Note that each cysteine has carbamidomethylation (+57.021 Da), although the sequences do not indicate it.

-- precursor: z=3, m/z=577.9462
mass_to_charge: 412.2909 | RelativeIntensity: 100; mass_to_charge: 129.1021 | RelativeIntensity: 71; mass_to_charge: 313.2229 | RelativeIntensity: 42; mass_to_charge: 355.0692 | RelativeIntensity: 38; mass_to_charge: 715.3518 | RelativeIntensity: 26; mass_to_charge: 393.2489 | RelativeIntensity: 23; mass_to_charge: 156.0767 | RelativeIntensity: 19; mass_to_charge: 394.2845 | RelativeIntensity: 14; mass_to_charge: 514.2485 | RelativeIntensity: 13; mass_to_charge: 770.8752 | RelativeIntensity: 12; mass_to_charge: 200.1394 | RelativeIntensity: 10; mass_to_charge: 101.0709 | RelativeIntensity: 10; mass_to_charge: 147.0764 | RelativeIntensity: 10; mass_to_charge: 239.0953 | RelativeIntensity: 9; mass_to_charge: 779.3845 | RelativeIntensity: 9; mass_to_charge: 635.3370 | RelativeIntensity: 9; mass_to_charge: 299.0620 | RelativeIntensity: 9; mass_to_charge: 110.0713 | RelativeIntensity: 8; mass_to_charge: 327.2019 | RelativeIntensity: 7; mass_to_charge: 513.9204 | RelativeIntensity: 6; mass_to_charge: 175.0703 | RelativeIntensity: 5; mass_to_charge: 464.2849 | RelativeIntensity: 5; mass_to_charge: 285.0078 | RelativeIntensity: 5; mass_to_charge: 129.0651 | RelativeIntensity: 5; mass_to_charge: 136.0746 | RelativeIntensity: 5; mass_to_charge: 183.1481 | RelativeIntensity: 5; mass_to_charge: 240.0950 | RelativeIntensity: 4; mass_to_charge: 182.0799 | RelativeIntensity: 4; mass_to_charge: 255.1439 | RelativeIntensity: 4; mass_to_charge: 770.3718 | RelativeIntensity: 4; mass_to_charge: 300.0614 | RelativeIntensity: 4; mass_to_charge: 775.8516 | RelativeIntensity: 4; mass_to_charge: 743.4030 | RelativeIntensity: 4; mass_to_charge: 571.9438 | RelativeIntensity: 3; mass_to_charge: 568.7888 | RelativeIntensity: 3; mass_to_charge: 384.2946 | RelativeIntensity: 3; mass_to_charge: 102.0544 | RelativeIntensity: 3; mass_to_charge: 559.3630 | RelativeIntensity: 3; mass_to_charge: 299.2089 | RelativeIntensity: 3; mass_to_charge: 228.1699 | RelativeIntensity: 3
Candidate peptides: {"SSQCSNTEKRLWVH": 0.90}
PTMs: only the fixed ones
Molecular formula: C72H114N24O24S
Monoisotopic mass: 1730.8159 Da
Precursor mass error: +0.5 ppm
Share of listed intensity explained: 23%
Neutral mass: 1730.817 Da
Order not shown by the fragments: S5-W12
Explained peaks: 101.0709 Imm-Q, 102.0544 Imm-E, 110.0713 Imm-H, 147.0764 a2, 156.0767 y1, 175.0703 b2, 255.1439 y2, 571.9438 precursor-H2O³⁺, 635.3370 y10²⁺, 715.3518 y11²⁺, 770.3718 y12-H2O²⁺, 770.8752 y12-NH3²⁺, 779.3845 y12²⁺

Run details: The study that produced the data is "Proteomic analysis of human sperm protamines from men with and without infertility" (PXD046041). The biological material was derived from Homo sapiens. Recorded for this sample: material: sperm; extract: acid-extracted protamines, gel bands of protamine 1 and 2. Digested with chymotrypsin. Acquired on Orbitrap Fusion Lumos.